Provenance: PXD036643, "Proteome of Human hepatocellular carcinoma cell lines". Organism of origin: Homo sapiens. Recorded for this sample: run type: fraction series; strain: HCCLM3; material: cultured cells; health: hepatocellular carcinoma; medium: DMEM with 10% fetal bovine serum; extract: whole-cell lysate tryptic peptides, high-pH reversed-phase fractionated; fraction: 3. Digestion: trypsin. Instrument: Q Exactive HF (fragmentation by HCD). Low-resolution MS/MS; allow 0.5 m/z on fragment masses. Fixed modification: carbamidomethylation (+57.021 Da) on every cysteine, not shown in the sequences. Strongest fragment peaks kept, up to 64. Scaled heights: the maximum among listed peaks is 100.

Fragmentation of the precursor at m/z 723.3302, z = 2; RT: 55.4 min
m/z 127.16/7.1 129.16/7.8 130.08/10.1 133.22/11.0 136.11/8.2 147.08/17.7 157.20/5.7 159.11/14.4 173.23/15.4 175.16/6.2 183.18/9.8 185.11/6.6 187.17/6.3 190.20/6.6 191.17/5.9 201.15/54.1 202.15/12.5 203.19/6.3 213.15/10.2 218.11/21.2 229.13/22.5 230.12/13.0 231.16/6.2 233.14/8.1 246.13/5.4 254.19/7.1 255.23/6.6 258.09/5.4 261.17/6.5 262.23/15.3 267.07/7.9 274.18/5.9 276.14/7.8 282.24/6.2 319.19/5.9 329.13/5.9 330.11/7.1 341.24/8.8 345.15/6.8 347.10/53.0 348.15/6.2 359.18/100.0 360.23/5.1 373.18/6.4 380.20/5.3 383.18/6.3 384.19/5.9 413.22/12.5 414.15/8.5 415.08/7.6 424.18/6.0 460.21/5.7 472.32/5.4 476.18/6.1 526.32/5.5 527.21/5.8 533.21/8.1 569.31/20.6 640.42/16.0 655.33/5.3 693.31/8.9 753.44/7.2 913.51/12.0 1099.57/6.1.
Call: CGEWCIAPIPDK
Confidence: 0.99
Alternative assignments: none
PTMs: only the fixed ones | Formula: C63H96N16O19S2 | Theoretical neutral mass: 1444.6479 Da | Error: -1.4 ppm | Share of listed intensity explained: 51% | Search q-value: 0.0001 | Source protein: Polypeptide N-acetylgalactosaminyltransferase 5 (GALNT5, Q7Z7M9) | Species: Homo sapiens | Residues whose order the peaks leave open: C1-G2
What each peak is:
m/z 127.16/7.1[n/a] 129.16/7.8[y1-H2O] 130.08/10.1[y1-NH3] 133.22/11.0[a1] 136.11/8.2[n/a] 147.08/17.7[y1] 157.20/5.7[n/a] 159.11/14.4[imm(W)] 173.23/15.4[n/a] 175.16/6.2[n/a] 183.18/9.8[n/a] 185.11/6.6[n/a] 187.17/6.3[n/a] 190.20/6.6[a2] 191.17/5.9[n/a] 201.15/54.1[n/a] 202.15/12.5[n/a] 203.19/6.3[n/a] 213.15/10.2[n/a] 218.11/21.2[b2] 229.13/22.5[n/a] 230.12/13.0[n/a] 231.16/6.2[n/a] 233.14/8.1[n/a] 246.13/5.4[n/a] 254.19/7.1[n/a] 255.23/6.6[n/a] 258.09/5.4[n/a] 261.17/6.5[n/a] 262.23/15.3[y2] 267.07/7.9[n/a] 274.18/5.9[n/a] 276.14/7.8[n/a] 282.24/6.2[n/a] 319.19/5.9[a3] 329.13/5.9[b3-H2O] 330.11/7.1[b3-NH3] 341.24/8.8[y3-H2O] 345.15/6.8[n/a] 347.10/53.0[b3] 348.15/6.2[n/a] 359.18/100.0[y3] 360.23/5.1[y3 iso1] 373.18/6.4[n/a] 380.20/5.3[n/a] 383.18/6.3[n/a] 384.19/5.9[n/a] 413.22/12.5[n/a] 414.15/8.5[n/a] 415.08/7.6[n/a] 424.18/6.0[n/a] 460.21/5.7[n/a] 472.32/5.4[y4] 476.18/6.1[n/a] 526.32/5.5[n/a] 527.21/5.8[n/a] 533.21/8.1[b4] 569.31/20.6[y5] 640.42/16.0[y6] 655.33/5.3[n/a] 693.31/8.9[b5] 753.44/7.2[y7] 913.51/12.0[y8] 1099.57/6.1[y9].